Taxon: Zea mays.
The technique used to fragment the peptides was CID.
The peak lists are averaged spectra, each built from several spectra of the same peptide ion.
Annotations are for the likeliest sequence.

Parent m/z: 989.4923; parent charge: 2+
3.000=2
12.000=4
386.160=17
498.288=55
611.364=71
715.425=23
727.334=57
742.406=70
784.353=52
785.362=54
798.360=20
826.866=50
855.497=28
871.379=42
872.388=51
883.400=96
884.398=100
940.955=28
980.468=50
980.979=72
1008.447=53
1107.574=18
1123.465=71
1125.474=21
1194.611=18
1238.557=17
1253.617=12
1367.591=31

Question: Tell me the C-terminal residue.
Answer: That is histidine (H).

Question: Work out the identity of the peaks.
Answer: y3+ +ETH 386.160, y6+ +PML 727.334, y7+ +G 784.353, y8+ +S 871.379, y9+ +H 1008.447, y10+ +D 1123.465, y12+ +MI 1367.591, y14++ +DI 798.360, y15++ +G 826.866, y16++ +I 883.400, b5+ 498.288, b6+ +I 611.364, b7+ +M 742.406, b8+ +I 855.497, b10+ +DH 1107.574, b11+ +S 1194.611, p-H2O++ 980.468, p-NH3++ 980.979

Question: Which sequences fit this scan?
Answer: VIIGDIMIDHSGPMLETH (near certain)